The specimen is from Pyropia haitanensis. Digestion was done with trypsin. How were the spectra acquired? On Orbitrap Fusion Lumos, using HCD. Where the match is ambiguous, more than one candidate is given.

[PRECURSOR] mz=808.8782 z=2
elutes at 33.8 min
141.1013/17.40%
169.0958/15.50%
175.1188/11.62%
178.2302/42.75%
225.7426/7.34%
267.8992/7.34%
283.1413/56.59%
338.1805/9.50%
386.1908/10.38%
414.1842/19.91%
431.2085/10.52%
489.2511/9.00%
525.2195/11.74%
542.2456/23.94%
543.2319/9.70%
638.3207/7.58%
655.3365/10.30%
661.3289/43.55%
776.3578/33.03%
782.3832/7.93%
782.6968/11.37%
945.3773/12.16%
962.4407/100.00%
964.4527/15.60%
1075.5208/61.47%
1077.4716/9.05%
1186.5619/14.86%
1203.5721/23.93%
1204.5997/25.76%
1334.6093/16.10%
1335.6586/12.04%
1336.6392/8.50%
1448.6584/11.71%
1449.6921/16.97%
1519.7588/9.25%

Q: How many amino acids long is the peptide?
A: The peptide is 14 residues long.

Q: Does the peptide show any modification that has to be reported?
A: The answer is no.

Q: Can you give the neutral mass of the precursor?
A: M = (m/z − 1.00728) × 2 = 1615.742 Da.

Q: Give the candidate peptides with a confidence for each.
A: PANMQIWDTAGQER
Conf.: near certain, 99%

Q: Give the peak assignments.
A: 141.1013 -> a2; 169.0958 -> b2; 175.1188 -> y1; 283.1413 -> b3; 414.1842 -> b4; 489.2511 -> y4; 525.2195 -> b5-NH3; 542.2456 -> b5; 661.3289 -> y6; 776.3578 -> y7; 962.4407 -> y8; 1075.5208 -> y9; 1186.5619 -> y10-NH3; 1203.5721 -> y10; 1334.6093 -> y11; 1448.6584 -> y12